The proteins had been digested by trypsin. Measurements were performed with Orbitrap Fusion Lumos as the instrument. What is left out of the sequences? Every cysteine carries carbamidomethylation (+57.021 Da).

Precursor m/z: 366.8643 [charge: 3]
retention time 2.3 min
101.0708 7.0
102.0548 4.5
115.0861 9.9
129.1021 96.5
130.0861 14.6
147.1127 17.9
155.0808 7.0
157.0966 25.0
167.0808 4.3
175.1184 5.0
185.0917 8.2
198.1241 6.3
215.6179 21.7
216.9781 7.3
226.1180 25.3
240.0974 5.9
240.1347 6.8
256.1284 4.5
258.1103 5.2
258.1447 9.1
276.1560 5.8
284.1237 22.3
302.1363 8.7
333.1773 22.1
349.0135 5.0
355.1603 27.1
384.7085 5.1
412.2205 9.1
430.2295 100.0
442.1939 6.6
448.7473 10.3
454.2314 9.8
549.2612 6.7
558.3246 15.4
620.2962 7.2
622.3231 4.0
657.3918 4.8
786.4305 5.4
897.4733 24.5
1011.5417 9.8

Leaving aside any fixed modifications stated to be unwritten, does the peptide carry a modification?
No, none to report.

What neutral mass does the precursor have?
1097.571 Da; that is (m/z − 1.00728) times 3.

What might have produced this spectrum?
{"SPQEVKPGEK": "near certain"}

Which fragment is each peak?
101.07 [imm Q]; 102.05 [imm E]; 129.10 [y1-H2O]; 130.09 [y1-NH3]; 147.11 [y1]; 155.08 [internal-PG]; 157.10 [a2]; 167.08 [b2-H2O]; 185.09 [b2]; 198.12 [internal-PQ-CO]; 215.62 [y4(2+)]; 226.12 [internal-PQ]; 240.10 [internal-QE-H2O]; 258.11 [internal-QE]; 258.14 [y2-H2O]; 276.16 [y2]; 284.12 [internal-PGE]; 333.18 [y3]; 355.16 [internal-PQE]; 412.22 [b8(2+)]; 430.23 [y4]; 442.19 [b4]; 448.75 [y8-H2O(2+)]; 454.23 [internal-PQEV]; 558.32 [y5]; 657.39 [y6]; 786.43 [y7]; 897.47 [y8-NH3]; 1011.54 [y9]

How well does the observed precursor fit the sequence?
Theoretical m/z = 366.8645, thus error = -0.6 ppm.

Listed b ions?
b2, b4 and b8.

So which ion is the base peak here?
The signal at m/z 430.2295 corresponds to y4, namely the last 4 residues (PGEK), charge 1+.

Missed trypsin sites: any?
None.